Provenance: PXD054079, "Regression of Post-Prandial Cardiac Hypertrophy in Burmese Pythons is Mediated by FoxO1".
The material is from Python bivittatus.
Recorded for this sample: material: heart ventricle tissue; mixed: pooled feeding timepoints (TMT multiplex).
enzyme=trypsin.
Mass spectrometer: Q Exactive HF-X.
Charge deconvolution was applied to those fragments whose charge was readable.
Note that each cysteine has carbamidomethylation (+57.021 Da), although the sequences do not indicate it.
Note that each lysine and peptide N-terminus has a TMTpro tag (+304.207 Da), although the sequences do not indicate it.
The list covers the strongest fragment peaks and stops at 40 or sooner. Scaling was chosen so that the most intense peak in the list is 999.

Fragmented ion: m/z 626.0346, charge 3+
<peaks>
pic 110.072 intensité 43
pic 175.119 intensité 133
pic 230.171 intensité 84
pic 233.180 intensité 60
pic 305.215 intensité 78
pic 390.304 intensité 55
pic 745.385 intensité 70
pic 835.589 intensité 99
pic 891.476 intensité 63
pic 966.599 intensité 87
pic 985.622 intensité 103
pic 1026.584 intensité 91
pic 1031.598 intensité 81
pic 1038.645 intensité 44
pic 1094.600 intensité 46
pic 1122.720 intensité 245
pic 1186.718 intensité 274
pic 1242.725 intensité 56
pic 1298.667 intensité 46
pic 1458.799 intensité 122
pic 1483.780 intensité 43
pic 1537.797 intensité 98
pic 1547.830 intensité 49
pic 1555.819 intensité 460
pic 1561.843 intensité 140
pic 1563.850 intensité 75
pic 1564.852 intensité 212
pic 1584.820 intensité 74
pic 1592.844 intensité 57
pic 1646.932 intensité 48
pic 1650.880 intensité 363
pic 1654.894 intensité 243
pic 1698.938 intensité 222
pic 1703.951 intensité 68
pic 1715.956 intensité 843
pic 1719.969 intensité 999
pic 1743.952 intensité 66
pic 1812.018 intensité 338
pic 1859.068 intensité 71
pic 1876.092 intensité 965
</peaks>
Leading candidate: LSEQELQHKR (confidence 90%)
Chemical formula: C69[13C]14H140N20[15N]4O24
Monoisotopic mass: 1875.0823 Da
Precursor error: -0.2 ppm
Intensity explained: 22%
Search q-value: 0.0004
Source protein: MICOS complex subunit MIC60 (IMMT, A0A9F2RAL8)
Location: 521-530
Order taken from the database: S2-E3, Q4-E5, L6-K9
Ions assigned: y1 = 175.119 | y5 = 985.622 | y7 = 1242.725 | y9 = 1458.799 | b5 = 891.476 | a1 = 390.304 | p = 1876.092 | imm H = 110.072 | cleaved tag = 305.215